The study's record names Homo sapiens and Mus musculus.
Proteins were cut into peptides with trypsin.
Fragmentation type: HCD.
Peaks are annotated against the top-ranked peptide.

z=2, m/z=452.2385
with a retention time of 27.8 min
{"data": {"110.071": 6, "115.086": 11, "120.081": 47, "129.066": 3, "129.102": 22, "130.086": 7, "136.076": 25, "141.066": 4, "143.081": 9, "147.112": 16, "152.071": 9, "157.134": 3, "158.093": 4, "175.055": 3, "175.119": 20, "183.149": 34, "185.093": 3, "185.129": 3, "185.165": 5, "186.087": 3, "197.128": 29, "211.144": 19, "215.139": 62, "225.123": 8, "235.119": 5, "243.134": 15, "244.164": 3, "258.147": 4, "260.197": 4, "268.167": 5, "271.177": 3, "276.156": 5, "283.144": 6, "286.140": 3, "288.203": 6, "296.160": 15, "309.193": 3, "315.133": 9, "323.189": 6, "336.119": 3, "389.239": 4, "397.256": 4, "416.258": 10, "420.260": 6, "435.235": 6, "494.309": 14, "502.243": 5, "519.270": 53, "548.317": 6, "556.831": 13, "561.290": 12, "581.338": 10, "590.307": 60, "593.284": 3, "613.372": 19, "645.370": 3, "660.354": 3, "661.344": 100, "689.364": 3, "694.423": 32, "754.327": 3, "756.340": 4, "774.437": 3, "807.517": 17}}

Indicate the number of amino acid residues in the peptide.
The peptide is 8 residues long.

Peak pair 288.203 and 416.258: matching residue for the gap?
The match is glutamine (Q): gap 128.055, residue mass 128.059.

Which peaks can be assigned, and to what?
115.086	int(AA-CO)
143.081	int(AA)
157.134	int(LA-CO)
158.093	y1-NH3
175.055	int(AC)
175.119	y1
185.129	int(LA)
215.139	a2
225.123	b2-H2O
243.134	b2
271.177	y2-NH3
288.203	y2
296.160	b3-H2O
416.258	y3
502.243	y4-NH3
519.270	y4
590.307	y5
661.344	y6

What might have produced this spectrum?
ELAACQLR
Conf.: confident, 99%

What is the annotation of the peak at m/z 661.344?
m/z 661.344 is identified as y6, representing the last 6 residues (AACQLR), charge 1+.